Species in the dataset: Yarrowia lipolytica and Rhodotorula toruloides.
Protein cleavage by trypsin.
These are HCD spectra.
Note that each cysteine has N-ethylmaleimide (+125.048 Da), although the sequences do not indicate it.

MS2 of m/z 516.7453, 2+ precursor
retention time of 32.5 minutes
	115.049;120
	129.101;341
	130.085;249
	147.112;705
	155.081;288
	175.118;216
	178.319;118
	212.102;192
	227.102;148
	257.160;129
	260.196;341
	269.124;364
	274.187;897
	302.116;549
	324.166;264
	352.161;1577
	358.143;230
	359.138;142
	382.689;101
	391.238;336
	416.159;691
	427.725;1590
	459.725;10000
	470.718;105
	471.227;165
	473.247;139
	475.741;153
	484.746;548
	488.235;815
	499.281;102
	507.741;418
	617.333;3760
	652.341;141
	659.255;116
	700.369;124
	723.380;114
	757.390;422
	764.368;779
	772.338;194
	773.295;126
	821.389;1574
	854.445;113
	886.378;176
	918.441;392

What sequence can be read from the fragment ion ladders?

The precursor's neutral mass is 1031.476 Da, given m/z 516.7453 and charge 2+.

y ions in order from the C-terminus, measured from water plus a proton (19.018):
y1 147.112: +128.094 = K
y2 260.196: +113.084 = L/I
y3 391.238: +131.042 = M
y5 617.333: +226.095 = possibly E + P
y6 764.368: +147.035 = M(+15.99)
y7 821.389: +57.021 = G
y8 918.441: +97.052 = P
Between the last y ion and the whole peptide (MH+): 114.04 = possibly N, or G + G

Stepping through the b ions from the N-terminus, beginning from a proton (1.007):
b 115.049: +114.042 = possibly N, or G + G
b 212.102: +97.053 = P
b 269.124: +57.022 = G
b 416.159: +147.035 = M(+15.99)
b 773.295: +357.136 = a stretch that the mass alone does not identify
b 886.378: +113.083 = L/I
Interval from the last b ion to the full peptide (MH+ less H2O): 128.09 = K

Sequence with mass gaps: {114.042}PGM(ox){226.095}MLK. I and L are not distinguished.

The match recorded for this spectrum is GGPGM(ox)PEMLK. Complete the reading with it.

GG weighs 114.043, for the gap of 114.042.
PE weighs 226.095, for the gap of 226.095.
Calculated mass 1031.478 Da; observed 1031.476 Da.

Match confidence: 0.99
Peak labels: 147.11 y1, 260.20 y2, 391.24 y3, 617.33 y5, 764.37 y6, 382.69 y6^2+, 821.39 y7, 918.44 y8, 459.73 y8^2+, 488.24 y9^2+, 115.05 b2, 212.10 b3, 269.12 b4, 416.16 b5, 773.30 b8, 886.38 b9, 129.10 y1-18, 130.09 y1-17, 700.37 y6-64, 757.39 y7-64, 854.45 y8-64, 427.73 y8-64^2+, 352.16 b5-64, 484.75 parent-64^2+, 507.74 parent-18^2+, 155.08 int(GP), 227.10 int(PE), 302.12 int(PGM(ox)), 358.14 int(PEM), 359.14 int(GPGM(ox)), 471.23 int(PEML), 659.26 int(PGM(ox)PEM)